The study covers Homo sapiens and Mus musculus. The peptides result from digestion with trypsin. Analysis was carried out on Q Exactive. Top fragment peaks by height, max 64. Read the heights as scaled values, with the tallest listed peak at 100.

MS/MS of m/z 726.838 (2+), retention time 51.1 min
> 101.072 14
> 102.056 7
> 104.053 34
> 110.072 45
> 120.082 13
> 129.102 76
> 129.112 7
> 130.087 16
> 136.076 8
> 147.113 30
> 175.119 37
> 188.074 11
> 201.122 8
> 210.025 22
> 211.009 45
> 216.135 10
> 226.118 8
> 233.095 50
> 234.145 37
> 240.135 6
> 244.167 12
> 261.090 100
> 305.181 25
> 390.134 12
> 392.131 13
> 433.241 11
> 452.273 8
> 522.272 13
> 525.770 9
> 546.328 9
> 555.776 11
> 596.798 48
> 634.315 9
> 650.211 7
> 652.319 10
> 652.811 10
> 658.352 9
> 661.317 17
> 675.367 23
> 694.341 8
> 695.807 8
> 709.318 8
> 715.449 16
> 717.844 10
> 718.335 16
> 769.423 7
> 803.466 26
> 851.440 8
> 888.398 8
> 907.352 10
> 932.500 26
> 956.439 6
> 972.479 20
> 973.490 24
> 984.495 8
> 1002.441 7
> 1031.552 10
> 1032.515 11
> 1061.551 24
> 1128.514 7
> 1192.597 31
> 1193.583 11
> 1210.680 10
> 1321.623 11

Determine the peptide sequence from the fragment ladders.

At charge 2+, a precursor m/z of 726.838 gives a neutral mass of 1451.661 Da.

y series, read from the C-terminus, starting from water plus a proton (19.018):
y1 147.113: +128.095 = K
y2 234.145: +87.032 = S
y3 305.181: +71.036 = A
y4 433.241: +128.060 = Q
y5 546.328: +113.087 = L/I
y6 675.367: +129.039 = E
y7 803.466: +128.099 = K
y8 932.500: +129.034 = E
y9 1061.551: +129.051 = E
y10 1192.597: +131.046 = M
y11 1321.623: +129.026 = E
Intact peptide (MH+) less the final y ion: 131.05 = M

From the N-terminus, the b series, with one proton (1.007) as its origin:
b2 261.090: +260.083 = a gap that may be E + M (this step gives no order)
b3 392.131: +131.041 = M
b5 650.211: +258.080 = a mass that would fit E + E
b7 907.352: +257.141 = a gap that may be E + K, or R + T (this step gives no order)

The match is the peptide MEMEEKELQASK. Its calculated mass is 1451.664 Da. Caveat: nothing in these steps tells L from I.

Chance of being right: 99%
Interpreted peaks: 101.072 imm(Q) | 102.056 imm(E) | 104.053 imm(M) | 129.102 y1-H2O | 130.087 y1-NH3 | 147.113 y1 | 216.135 y2-H2O | 233.095 a2 | 234.145 y2 | 261.090 b2 | 305.181 y3 | 390.134 EME internal | 392.131 b3 | 433.241 y4 | 522.272 y9-H2O++ | 546.328 y5 | 596.798 y10++ | 650.211 b5 | 652.319 y11-H2O++ | 652.811 y11-NH3++ | 661.317 y11++ | 675.367 y6 | 803.466 y7 | 907.352 b7 | 932.500 y8 | 1061.551 y9 | 1192.597 y10 | 1321.623 y11